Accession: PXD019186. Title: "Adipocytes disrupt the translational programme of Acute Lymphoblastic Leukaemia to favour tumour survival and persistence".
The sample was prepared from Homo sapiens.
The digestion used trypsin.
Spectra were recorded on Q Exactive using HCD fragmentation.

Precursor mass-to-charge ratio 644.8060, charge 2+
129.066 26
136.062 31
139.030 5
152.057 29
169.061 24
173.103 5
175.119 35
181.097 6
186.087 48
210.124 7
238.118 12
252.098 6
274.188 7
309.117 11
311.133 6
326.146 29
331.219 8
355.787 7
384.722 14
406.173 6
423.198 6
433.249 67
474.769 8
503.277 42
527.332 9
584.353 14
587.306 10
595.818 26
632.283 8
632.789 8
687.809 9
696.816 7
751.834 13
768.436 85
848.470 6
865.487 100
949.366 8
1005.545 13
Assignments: 175.119 y_1; 274.188 y_2; 527.332 y_5; 584.353 y_6; 768.436 y_8; 384.722 y_8(2+); 865.487 y_9; 433.249 y_9(2+); 186.087 b_2; 848.470 y_9-NH3; 474.769 y_10-H3PO4(2+); 1005.545 y_11-H3PO4; 503.277 y_11-H3PO4(2+); 169.061 b_2-NH3; 326.146 b_4-H3PO4; 423.198 b_5-H3PO4; 595.818 prec-H3PO4(2+)
Putative peptide: GQGT[Phospho]PPSGPGVVR - 0.99
PTMs: phosphorylation on T4; From protein: Histone-lysine N-methyltransferase 2B (KMT2B, Q9UMN6); Neutral mass: 1287.597 Da